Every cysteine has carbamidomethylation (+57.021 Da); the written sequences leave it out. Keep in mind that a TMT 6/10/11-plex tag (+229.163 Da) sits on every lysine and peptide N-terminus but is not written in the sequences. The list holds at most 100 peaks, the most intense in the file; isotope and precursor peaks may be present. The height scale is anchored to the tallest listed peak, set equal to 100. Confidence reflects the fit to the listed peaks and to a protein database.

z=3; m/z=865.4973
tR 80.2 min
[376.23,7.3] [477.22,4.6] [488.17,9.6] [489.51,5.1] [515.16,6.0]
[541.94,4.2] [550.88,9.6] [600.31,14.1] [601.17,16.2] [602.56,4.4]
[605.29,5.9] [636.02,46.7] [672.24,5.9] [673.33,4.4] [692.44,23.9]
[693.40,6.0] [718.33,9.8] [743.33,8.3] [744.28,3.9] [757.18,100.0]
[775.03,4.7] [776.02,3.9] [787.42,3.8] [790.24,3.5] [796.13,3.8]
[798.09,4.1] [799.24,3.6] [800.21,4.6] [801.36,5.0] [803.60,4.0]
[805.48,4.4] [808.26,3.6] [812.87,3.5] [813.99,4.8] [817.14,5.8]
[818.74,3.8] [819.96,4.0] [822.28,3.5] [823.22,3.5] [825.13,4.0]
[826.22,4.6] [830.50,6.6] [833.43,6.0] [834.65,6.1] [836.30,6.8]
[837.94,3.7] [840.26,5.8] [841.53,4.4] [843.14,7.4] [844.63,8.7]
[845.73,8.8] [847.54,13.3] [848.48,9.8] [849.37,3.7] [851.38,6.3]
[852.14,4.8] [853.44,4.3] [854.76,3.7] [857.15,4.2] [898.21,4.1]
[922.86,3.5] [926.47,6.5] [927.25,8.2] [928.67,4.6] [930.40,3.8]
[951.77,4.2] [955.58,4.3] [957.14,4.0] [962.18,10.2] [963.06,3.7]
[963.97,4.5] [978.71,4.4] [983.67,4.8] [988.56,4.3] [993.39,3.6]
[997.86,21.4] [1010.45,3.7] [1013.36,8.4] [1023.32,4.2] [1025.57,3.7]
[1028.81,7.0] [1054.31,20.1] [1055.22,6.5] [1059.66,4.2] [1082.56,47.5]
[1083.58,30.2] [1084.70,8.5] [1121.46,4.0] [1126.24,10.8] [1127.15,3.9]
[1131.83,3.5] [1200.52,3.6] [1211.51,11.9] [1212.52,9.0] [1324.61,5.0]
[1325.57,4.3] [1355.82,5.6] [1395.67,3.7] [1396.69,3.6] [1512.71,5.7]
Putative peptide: KELAEAVALEPELAALPSER
Probability correct: 0.99
Mods: only the fixed ones
Formula: C110[13C]8H198N26[15N]2O36
Calculated monoisotopic mass: 2593.4733 Da
Matched intensity: 51%
Bond coverage: 10 of 19
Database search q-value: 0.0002
Measured neutral mass: 2593.470 Da
Residues the ladder does not order: K1-A6, E12-L13, P17-R20
Interpreted peaks: 488.17: y4; 550.88: b6++; 600.31: b7++; 601.17: y5; 636.02: b8++; 672.24: y6; 692.44: b9++; 743.33: y7; 744.28: y7 isotope; 757.18: b10++; 805.48: b11++; 926.47: b13++; 962.18: b14++; 997.86: b15++; 1054.31: b16++; 1082.56: y10; 1083.58: y10 isotope; 1211.51: y11; 1212.52: y11 isotope; 1324.61: y12; 1325.57: y12 isotope; 1395.67: y13; 1396.69: y13 isotope

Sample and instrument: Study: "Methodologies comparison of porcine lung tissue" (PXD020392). Organism of origin: Sus scrofa domesticus. Lung proteins extracted by boiling in SDS/NP-40 lysis buffer, BCA and in-gel quantitation, TMT 11-plex labelling, peptide fractionation, Orbitrap LC-MS with MS2, SPS-MS3 or RTS-MS3 acquisition. The sample: material: lung tissue; tmt mix: control and hydrogen sulfide inhalation lung samples; fraction: fraction 4. Protease: trypsin. Instrument and fragmentation method: Orbitrap Fusion Lumos, CID. Expect fragment mass errors of up to 0.5 m/z.